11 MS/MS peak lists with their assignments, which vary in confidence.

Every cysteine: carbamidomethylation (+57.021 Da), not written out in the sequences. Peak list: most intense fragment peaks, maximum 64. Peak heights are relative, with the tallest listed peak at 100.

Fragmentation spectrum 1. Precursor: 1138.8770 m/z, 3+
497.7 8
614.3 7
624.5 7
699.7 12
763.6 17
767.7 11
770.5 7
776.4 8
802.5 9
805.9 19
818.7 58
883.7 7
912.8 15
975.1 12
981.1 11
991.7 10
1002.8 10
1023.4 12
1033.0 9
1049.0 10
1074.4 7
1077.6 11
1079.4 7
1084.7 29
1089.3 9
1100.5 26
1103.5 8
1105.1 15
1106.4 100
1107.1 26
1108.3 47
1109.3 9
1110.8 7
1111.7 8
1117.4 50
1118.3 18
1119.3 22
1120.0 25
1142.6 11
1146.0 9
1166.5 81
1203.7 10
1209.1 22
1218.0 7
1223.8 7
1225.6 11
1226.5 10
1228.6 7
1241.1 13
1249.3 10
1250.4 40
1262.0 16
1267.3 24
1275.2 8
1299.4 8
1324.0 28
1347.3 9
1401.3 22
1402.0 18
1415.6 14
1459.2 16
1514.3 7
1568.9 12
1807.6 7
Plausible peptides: unassigned

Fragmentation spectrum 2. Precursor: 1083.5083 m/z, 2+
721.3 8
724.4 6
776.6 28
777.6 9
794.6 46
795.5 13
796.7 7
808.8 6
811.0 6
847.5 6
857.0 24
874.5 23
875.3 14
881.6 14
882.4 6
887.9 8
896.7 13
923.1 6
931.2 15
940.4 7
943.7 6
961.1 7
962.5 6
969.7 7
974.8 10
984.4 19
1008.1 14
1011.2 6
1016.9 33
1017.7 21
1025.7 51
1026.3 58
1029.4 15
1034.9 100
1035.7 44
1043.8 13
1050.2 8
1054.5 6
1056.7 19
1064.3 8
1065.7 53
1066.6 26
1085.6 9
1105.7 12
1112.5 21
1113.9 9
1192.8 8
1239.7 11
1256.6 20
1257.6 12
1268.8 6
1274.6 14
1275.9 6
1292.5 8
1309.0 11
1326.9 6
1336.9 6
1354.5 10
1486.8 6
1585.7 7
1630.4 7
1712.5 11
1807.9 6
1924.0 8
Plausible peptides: none found

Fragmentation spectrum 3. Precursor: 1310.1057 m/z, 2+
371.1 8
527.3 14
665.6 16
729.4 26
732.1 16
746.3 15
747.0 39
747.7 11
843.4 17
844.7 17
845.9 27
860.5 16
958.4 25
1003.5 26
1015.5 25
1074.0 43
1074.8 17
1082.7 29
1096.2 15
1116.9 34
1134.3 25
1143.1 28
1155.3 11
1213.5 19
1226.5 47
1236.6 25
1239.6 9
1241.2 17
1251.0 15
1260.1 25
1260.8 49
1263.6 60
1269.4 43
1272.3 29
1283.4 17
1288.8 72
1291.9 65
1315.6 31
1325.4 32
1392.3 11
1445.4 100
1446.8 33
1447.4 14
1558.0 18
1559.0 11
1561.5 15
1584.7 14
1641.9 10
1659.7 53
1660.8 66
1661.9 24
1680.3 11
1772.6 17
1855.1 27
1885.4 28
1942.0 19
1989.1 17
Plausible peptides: unidentified

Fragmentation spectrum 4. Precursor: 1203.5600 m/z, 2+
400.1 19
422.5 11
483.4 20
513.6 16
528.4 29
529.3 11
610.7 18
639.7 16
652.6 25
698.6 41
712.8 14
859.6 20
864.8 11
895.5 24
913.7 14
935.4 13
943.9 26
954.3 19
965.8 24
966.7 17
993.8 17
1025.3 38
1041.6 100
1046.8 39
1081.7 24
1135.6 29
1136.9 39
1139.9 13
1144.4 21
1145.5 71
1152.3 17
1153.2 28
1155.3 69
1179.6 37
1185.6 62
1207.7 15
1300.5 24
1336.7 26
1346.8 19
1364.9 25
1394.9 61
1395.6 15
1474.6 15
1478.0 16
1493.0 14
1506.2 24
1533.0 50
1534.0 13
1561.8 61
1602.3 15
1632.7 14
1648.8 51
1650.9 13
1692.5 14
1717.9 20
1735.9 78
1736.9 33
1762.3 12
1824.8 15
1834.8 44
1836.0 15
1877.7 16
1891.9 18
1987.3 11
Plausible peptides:
1. LLSGEAVSSS(ph)PQQQQQEQPQR selected as M+1, probability 90%
2. LLSGEAVSS(ph)SPQQQQQEQPQR selected as M+1, probability 5%
The site of the modification is ambiguous.
Molecular formula: C95H158N31O40P
Fragment ions, assuming the first: 528.4 = y4 | 1041.6 = y8 | 1394.9 = y11 | 1561.8 = y12 | 1648.8 = y13 | 1735.9 = y14 | 1834.8 = y15 | 1046.8 = y18^2 | 895.5 = y7-H2O | 1717.9 = y14-H2O | 859.6 = y14-H2O^2 | 652.6 = b7-H2O | 1346.8 = b13-H2O | 1650.9 = b16-H3PO4 | 1336.7 = a13 | 913.7 = y7 or b10-H3PO4 | 529.3 = y4+i | 1836.0 = y15+i

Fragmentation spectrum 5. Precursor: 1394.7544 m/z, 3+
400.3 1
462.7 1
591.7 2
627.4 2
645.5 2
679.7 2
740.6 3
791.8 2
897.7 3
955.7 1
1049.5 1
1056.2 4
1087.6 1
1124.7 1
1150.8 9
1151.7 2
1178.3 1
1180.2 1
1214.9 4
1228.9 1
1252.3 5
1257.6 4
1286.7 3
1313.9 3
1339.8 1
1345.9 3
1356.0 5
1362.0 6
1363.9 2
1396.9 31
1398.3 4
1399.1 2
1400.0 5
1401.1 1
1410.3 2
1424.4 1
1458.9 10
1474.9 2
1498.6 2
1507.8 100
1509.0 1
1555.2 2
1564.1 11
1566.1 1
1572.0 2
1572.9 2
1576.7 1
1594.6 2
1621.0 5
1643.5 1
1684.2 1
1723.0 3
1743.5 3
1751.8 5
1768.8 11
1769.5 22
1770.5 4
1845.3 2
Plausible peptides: no peptide assigned

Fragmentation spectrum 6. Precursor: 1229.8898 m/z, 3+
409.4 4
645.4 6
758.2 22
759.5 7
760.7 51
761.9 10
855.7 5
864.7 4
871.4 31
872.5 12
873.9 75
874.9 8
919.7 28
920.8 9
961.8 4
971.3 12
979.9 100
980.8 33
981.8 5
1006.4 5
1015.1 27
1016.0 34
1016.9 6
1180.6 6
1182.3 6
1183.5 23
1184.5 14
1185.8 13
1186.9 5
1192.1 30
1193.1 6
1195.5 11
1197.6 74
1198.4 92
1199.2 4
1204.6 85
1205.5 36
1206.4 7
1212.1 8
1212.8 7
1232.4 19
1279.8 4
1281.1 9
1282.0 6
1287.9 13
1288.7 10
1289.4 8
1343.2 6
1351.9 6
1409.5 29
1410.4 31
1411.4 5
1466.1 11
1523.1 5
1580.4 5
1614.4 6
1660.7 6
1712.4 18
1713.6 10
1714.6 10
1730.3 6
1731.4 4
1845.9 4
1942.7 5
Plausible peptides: no reliable match

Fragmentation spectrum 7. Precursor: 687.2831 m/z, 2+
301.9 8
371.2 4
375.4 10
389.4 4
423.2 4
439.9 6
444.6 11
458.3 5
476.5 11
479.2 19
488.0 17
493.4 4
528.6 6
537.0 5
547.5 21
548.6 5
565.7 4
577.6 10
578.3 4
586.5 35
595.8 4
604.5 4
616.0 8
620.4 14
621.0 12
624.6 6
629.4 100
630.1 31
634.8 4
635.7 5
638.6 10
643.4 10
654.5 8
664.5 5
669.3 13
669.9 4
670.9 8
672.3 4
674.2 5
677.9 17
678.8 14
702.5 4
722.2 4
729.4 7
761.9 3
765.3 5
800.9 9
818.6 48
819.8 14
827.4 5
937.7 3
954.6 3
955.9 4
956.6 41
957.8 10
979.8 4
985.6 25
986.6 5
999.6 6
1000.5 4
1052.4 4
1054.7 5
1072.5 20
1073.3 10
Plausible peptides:
1. SDVSS(ph)PSSATAER, probability 98%
Molecular formula: C50H85N16O27P
Fragment ions: 375.4 = y3 | 476.5 = y4 | 547.5 = y5 | 818.6 = y8 | 985.6 = y9 | 1072.5 = y10 | 586.5 = y11^2 | 389.4 = b4 | 827.4 = b8 | 999.6 = b10 | 444.6 = y9-H3PO4^2 | 1054.7 = y10-H2O | 488.0 = y10-H3PO4^2 | 577.6 = y11-H2O^2 | 458.3 = b5-H3PO4 | 729.4 = b8-H3PO4 | 638.6 = precursor-H3PO4^2 | 548.6 = y5+i | 819.8 = y8+i | 986.6 = y9+i | 1000.5 = b10+i | 1073.3 = y10+i

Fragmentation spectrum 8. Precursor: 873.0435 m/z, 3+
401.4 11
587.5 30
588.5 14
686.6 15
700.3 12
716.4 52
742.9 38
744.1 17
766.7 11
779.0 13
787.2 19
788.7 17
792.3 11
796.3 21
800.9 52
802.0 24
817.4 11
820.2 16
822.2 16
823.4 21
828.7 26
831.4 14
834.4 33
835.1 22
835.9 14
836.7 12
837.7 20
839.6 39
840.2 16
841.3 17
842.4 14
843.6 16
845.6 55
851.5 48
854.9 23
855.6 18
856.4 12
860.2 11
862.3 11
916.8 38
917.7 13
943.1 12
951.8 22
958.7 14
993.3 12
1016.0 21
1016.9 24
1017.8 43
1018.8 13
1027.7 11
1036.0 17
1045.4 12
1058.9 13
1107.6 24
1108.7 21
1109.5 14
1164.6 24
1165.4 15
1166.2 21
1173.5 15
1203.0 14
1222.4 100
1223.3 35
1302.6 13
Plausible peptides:
1. DVGDCSSEGRAT(ph)DGLTAEEGELIR, probability 55%
2. DVGDCSS(ph)EGRATDGLTAEEGELIR, probability 25%
3. DVGDCS(ph)SEGRATDGLTAEEGELIR, probability 20%
The site of the modification is ambiguous.
Fragment ions, assuming the first: 401.4 = y3 | 587.5 = y5 | 845.6 = y7 | 916.8 = y8 | 1017.8 = y9 | 1302.6 = y12 | 856.4 = y15^2 | 800.9 = b15^2 | 851.5 = b16^2 | 951.8 = b18^2 | 1016.0 = b19^2 | 1222.4 = b23^2 | 1173.5 = y21^2 or b23-H3PO4^2 | 588.5 = y5+i | 917.7 = y8+i | 1018.8 = y9+i

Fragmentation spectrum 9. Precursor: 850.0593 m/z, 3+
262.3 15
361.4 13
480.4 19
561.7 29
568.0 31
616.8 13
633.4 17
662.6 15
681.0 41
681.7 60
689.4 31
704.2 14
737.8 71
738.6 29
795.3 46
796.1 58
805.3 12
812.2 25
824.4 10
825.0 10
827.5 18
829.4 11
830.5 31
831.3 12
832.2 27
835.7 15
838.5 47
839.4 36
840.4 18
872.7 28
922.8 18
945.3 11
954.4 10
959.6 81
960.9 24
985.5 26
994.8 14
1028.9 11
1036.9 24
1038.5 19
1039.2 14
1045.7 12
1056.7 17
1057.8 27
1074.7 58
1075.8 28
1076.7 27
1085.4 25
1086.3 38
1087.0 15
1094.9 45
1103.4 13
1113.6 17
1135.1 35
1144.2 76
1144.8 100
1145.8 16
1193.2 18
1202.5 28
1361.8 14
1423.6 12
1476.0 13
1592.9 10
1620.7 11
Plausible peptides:
1. KGYTS(ph)DEELEELDSPLTSIVDK, probability 65%
2. KGYT(ph)SDEELEELDSPLTSIVDK, probability 25%
3. KGY(ph)TSDEELEELDSPLTSIVDK, probability 10%
The site of the modification is ambiguous.
Fragment ions, assuming the first: 262.3 = y2 | 361.4 = y3 | 561.7 = y5 | 662.6 = y6 | 872.7 = y8 | 959.6 = y9 | 480.4 = y9^2 | 1074.7 = y10 | 1103.4 = b9 | 616.8 = b10^2 | 1361.8 = b11 | 681.7 = b11^2 | 737.8 = b12^2 | 795.3 = b13^2 | 994.8 = b17^2 | 1094.9 = b19^2 | 1144.2 = b20^2 | 1056.7 = y10-H2O | 835.7 = y15-H2O^2 | 568.0 = b10-H3PO4^2 | 838.5 = b15-H3PO4^2 | 985.5 = b17-H2O^2 | 1045.7 = b19-H3PO4^2 | 1135.1 = b20-H2O^2 | 1075.8 = y10+i

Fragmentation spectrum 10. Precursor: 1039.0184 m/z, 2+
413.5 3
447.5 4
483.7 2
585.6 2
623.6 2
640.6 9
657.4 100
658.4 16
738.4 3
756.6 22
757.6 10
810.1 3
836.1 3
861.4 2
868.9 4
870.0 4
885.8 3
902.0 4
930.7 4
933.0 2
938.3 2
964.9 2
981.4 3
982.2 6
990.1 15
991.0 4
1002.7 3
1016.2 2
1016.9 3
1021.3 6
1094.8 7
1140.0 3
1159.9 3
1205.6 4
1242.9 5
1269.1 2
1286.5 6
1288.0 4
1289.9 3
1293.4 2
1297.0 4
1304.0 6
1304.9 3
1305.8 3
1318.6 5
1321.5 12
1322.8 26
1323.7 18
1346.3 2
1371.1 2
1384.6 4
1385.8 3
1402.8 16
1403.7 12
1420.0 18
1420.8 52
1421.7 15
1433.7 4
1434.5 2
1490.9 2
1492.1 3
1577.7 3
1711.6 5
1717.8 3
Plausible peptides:
1. IVEASSGN(deam)GS(ph)PQLVPLNSVK, probability 99%
Molecular formula: C86H146N23O34P
Fragment ions: 447.5 = y4 | 657.4 = y6 | 756.6 = y7 | 1094.8 = y10 | 1433.7 = y13 | 1490.9 = y14 | 1577.7 = y15 | 1321.5 = b13 | 1420.8 = b14 | 640.6 = y6-NH3 | 1717.8 = y17-H2O | 1322.8 = b14-H3PO4 | 1402.8 = b14-H2O | 990.1 = precursor-H3PO4^2 | 658.4 = y6+i | 757.6 = y7+i | 1323.7 = b14-H3PO4+i | 1421.7 = b14+i | 1434.5 = y13+i

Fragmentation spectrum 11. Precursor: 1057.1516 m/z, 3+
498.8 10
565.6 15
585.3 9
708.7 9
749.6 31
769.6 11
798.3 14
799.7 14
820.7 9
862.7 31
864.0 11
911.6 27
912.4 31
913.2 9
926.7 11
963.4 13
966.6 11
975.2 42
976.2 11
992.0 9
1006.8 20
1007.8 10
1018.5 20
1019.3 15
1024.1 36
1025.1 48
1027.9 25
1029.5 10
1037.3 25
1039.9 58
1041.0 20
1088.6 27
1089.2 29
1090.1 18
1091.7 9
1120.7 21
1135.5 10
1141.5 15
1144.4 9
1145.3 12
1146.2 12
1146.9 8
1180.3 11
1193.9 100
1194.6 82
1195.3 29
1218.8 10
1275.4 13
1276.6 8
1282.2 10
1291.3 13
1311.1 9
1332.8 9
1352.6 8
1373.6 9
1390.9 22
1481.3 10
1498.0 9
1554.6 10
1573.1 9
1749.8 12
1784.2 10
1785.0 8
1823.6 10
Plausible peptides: not identified

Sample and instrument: The sample originates from Arabidopsis thaliana. Measured on LTQ Orbitrap. Fragment tolerance: 0.5 m/z.